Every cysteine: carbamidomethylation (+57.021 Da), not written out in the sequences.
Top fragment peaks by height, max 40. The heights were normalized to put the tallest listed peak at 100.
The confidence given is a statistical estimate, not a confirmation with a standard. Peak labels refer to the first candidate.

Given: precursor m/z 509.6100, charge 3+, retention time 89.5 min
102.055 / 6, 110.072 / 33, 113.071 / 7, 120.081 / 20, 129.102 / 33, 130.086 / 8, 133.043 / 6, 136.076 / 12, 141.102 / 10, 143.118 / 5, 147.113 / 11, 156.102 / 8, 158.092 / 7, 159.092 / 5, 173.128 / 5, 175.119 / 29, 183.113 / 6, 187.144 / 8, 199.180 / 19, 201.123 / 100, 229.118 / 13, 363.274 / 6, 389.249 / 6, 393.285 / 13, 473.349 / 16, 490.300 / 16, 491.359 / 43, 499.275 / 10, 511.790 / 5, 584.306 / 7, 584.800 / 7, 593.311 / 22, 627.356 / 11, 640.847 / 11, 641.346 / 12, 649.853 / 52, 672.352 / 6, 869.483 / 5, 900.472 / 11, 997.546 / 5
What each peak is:
| m/z | ion |
|---|---|
| 175.119 | y1 +R |
| 389.249 | y3 +TL |
| 490.300 | y4 +T |
| 627.356 | y5 +H |
| 869.483 | y7 +LE |
| 593.311 | y9^2 +CR |
| 649.853 | y10^2 +L |
| 229.118 | b2 +DI |
| 158.092 | y1-NH3 |
| 584.306 | y9-H2O^2 |
| 584.800 | y9-NH3^2 |
| 640.847 | y10-H2O^2 |
| 641.346 | y10-NH3^2 |
| 201.123 | a2 |
| 102.055 | immonium E |
| 110.072 | immonium H |
| 133.043 | immonium C(cam) |
Match: DILCRLEHTTLR
Match probability: 0.99
Alternatives: none in contention
Calculated monoisotopic mass: 1525.8035 Da | Intensity explained: 56% | Cleavages seen: 7 of 11 | Species: Homo sapiens | Observed mass: 1525.808 Da | Order taken from the database: D1-I2, C4-R5, L6-E7, T10-L11

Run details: Sample source (organism): Homo sapiens. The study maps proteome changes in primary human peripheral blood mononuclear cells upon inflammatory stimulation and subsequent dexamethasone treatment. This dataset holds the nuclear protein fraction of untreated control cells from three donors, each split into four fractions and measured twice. Conditions of this sample: material: peripheral blood mononuclear cells; treatment: untreated control; extract: nuclear proteins; method: Q Exactive LC-MS/MS. Proteolytic enzyme: trypsin. Fragmentation was carried out by HCD.